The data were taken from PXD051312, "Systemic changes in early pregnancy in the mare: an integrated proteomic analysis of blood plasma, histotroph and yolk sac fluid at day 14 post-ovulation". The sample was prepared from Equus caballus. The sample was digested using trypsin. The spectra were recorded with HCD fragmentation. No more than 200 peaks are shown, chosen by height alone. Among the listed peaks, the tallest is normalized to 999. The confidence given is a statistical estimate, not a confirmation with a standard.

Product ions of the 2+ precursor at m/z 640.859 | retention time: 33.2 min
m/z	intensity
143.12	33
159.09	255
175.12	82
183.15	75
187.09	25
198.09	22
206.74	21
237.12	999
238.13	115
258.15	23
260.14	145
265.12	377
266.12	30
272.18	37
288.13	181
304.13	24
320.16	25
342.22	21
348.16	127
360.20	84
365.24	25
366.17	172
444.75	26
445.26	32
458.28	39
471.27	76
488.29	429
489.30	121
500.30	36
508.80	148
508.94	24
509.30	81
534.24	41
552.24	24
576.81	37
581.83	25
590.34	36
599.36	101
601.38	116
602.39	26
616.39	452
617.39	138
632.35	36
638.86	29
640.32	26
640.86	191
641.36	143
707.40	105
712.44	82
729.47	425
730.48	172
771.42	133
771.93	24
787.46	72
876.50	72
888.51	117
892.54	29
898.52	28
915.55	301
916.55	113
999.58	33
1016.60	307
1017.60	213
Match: TYTWLKGRQK
Conf.: 99%
Competing matches: n/a
Formula: C59H93N17O15
Calculated monoisotopic mass: 1279.7037 Da
Share of listed intensity explained: 83%
Bond coverage: 6 of 9
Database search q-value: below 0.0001
Neutral mass: 1279.703 Da
Ion assignments:
W immonium	159.09
a2	237.12
a2 isotope	238.13
y2-NH3	258.15
int TW-CO	260.14
b2	265.12
b2 isotope	266.12
int TW	288.13
int KGR	342.22
b3-H2O	348.16
y6^2	365.24
b3	366.17
y7^2	458.28
y4-NH3	471.27
y4	488.29
y4 isotope	489.30
y8-NH3^2	500.30
y8^2	508.80
y8^2 isotope	509.30
b4-H2O	534.24
b4	552.24
y9-NH3^2	581.83
y9^2	590.34
y5-NH3	599.36
y5	616.39
y5 isotope	617.39
parent-NH3^2	632.35
parent^2	640.86
parent^2 isotope	641.36
y6-NH3	712.44
y6	729.47
y6 isotope	730.48
y7-NH3	898.52
y7	915.55
y7 isotope	916.55
y8-NH3	999.58
y8	1016.60
y8 isotope	1017.60